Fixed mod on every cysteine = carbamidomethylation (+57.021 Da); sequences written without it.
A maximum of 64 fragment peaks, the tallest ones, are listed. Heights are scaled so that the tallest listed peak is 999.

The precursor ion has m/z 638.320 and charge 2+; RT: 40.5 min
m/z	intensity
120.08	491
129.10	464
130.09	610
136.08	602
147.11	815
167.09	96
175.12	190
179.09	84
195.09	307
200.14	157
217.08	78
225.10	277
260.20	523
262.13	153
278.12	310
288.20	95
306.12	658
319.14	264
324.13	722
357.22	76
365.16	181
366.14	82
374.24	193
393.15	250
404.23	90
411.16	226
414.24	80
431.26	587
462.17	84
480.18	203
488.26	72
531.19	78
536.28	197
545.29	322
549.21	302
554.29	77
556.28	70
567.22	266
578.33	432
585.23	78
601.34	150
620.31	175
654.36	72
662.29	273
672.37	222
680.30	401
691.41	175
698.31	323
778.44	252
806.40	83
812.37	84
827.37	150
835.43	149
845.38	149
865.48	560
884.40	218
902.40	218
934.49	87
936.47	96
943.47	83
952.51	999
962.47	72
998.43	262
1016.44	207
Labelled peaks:
m/z 147.11: y1 +K
m/z 260.20: y2 +I
m/z 374.24: y3 +N
m/z 431.26: y4 +G
m/z 578.33: y5 +F
m/z 691.41: y6 +L
m/z 778.44: y7 +S
m/z 865.48: y8 +S
m/z 952.51: y9 +S
m/z 545.29: y10(2+) +H
m/z 324.13: b3 +EGH
m/z 411.16: b4 +S
m/z 585.23: b6 +SS
m/z 698.31: b7 +L
m/z 845.38: b8 +F
m/z 902.40: b9 +G
m/z 1016.44: b10 +N
m/z 129.10: y1-H2O
m/z 130.09: y1-NH3
m/z 357.22: y3-NH3
m/z 414.24: y4-NH3
m/z 934.49: y9-H2O
m/z 536.28: y10-H2O(2+)
m/z 306.12: b3-H2O
m/z 393.15: b4-H2O
m/z 480.18: b5-H2O
m/z 567.22: b6-H2O
m/z 680.30: b7-H2O
m/z 827.37: b8-H2O
m/z 884.40: b9-H2O
m/z 998.43: b10-H2O
m/z 167.09: GH-CO internal
m/z 195.09: GH internal
m/z 225.10: HS internal
m/z 319.14: FGN internal
m/z 120.08: imm. F
Peptide candidates:
1) EGHSSSLFGNIK (prob. 99%)
Calculated mass: 1274.6255 Da
Bond coverage: 10 of 11
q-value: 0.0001
Precursor neutral mass: 1274.625 Da
Order taken from the database: E1-G2

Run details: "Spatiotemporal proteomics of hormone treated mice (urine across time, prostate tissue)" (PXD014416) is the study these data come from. The specimen is from Mus musculus. Sample conditions: material: prostate; treatment: untreated; time: 8 weeks. Digestion protease: trypsin. The spectra come from Q Exactive, and fragmentation was by HCD.